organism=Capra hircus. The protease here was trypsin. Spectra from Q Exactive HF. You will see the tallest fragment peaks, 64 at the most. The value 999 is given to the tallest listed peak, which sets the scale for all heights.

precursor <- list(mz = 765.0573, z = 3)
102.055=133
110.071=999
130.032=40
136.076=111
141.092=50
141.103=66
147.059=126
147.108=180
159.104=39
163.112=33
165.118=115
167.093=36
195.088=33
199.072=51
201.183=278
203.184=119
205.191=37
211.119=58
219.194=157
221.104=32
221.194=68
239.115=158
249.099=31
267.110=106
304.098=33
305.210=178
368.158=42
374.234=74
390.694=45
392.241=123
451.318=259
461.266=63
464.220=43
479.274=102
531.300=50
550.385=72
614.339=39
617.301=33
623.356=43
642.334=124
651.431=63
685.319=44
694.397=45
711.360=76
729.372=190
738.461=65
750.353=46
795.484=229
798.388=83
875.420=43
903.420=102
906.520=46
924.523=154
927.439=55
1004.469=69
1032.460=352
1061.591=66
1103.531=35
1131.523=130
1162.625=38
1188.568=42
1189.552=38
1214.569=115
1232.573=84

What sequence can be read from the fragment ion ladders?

Precursor record: m/z 765.0573 | charge 3+ | neutral mass 2292.150 Da.

y ladder, starting at 19.018 for water plus a proton, read from the C-terminus:
y1 451.318: +432.300 = K(+304.21)
y2 550.385: +99.067 = V
y3 651.431: +101.046 = T
y4 738.461: +87.030 = S
y5 795.484: +57.023 = G
y6 924.523: +129.039 = E
y7 1061.591: +137.068 = H
y8 1162.625: +101.034 = T
Final y -> MH+: 1130.53 = residues not identified by this step

b ions in order from the N-terminus, measured from a proton (1.007):
b1 392.241: +391.234 = S with the terminal +304.21
b2 479.274: +87.033 = S
b3 642.334: +163.060 = Y
b4 729.372: +87.038 = S
b ion 903.420: +174.048 = tentatively S + S
b ion 1032.460: +129.040 = E
b ion 1131.523: +99.063 = V
b ion 1232.573: +101.050 = T

Together the steps give (itraq8)-SSYS{174.048}EVTHEGSTVK(itraq8), with each open stretch written as its mass.

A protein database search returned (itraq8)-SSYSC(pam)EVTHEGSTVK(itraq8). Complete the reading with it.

- C(pam): calculated 174.046, observed 174.048
Total: 2292.152 Da calculated, 2292.150 Da from the precursor.

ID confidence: 90%
Ion assignments:
mz,ion
110.071,imm H
1032.460,b6
451.318,y1
795.484,y5
729.372,b4
305.210,intact tag
239.115,TH internal
924.523,y6
102.055,imm E
1131.523,b7
642.334,b3
392.241,b1
1214.569,b8-18
136.076,imm Y
267.110,HE internal
903.420,b5
479.274,b2
1232.573,b8
711.360,b4-18
550.385,y2
1004.469,a6
1061.591,y7
738.461,y4
461.266,b2-18
651.431,y3
211.119,TH-28 internal
531.300,y7^2+
906.520,y6-18
685.319,b9^2+
875.420,a5
368.158,THE internal
614.339,a3
1162.625,y8
1103.531,a7
304.098,C(pam)E internal
221.104,TH-18 internal
249.099,HE-18 internal